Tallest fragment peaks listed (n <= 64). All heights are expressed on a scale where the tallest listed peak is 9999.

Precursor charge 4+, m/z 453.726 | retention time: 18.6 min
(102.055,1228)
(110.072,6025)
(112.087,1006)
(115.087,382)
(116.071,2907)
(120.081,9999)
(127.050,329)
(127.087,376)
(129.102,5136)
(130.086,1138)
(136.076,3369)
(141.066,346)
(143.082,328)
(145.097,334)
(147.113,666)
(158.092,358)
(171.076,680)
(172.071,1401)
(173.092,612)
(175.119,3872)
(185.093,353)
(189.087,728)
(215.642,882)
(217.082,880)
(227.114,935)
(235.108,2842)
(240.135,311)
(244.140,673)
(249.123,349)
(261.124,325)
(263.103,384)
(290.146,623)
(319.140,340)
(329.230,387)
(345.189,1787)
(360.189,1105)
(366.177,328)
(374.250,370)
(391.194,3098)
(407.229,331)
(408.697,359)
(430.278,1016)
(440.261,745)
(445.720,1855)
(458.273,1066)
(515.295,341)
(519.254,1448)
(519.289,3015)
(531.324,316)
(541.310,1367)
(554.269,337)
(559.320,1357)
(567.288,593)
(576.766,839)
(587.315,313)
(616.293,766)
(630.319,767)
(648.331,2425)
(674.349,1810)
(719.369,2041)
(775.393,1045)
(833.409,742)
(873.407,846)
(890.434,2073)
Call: TSRLTTDFGNAEKTDR
Assignment confidence: 99%
PTMs: none; Chemical formula: C74H122N24O29; Theoretical neutral mass: 1810.8810 Da; Explained intensity: 64%; Backbone bonds with an ion: 14 of 15; Residues the ladder does not order: T1-S2
Fragment ions:
(102.055,1228) E immonium
(110.072,6025) none
(112.087,1006) R-NH3 immonium
(115.087,382) none
(116.071,2907) none
(120.081,9999) F immonium
(127.050,329) none
(127.087,376) none
(129.102,5136) none
(130.086,1138) none
(136.076,3369) none
(141.066,346) none
(143.082,328) none
(145.097,334) none
(147.113,666) none
(158.092,358) y1-NH3
(171.076,680) b2-H2O
(172.071,1401) internal-GN
(173.092,612) none
(175.119,3872) y1
(185.093,353) none
(189.087,728) b2
(215.642,882) none
(217.082,880) internal-TD
(227.114,935) none
(235.108,2842) internal-DF-CO
(240.135,311) none
(244.140,673) internal-SR
(249.123,349) none
(261.124,325) none
(263.103,384) internal-DF
(290.146,623) y2
(319.140,340) internal-FGN
(329.230,387) none
(345.189,1787) b3
(360.189,1105) y6++
(366.177,328) none
(374.250,370) none
(391.194,3098) y3
(407.229,331) none
(408.697,359) y7-NH3++
(430.278,1016) a4
(440.261,745) b4-H2O
(445.720,1855) y8++
(458.273,1066) b4
(515.295,341) none
(519.254,1448) y9++
(519.289,3015) y4
(531.324,316) a5
(541.310,1367) b5-H2O
(554.269,337) none
(559.320,1357) b5
(567.288,593) none
(576.766,839) y10++
(587.315,313) none
(616.293,766) none
(630.319,767) y5-H2O
(648.331,2425) y5
(674.349,1810) none
(719.369,2041) y6
(775.393,1045) b7
(833.409,742) y7
(873.407,846) y8-NH3
(890.434,2073) y8

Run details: Sample source (organism): Homo sapiens. Conditions of this sample: strain: EBV-transformed B-lymphoblastoid cell line; material: cells; medium: RPMI with 10% fetal calf serum; extract: HLA-DQ bound peptides, anti-DQ affinity purification and acid elution; method: nano-LC C18, Q Exactive data-dependent acquisition, positive mode. Method used for fragmentation: HCD.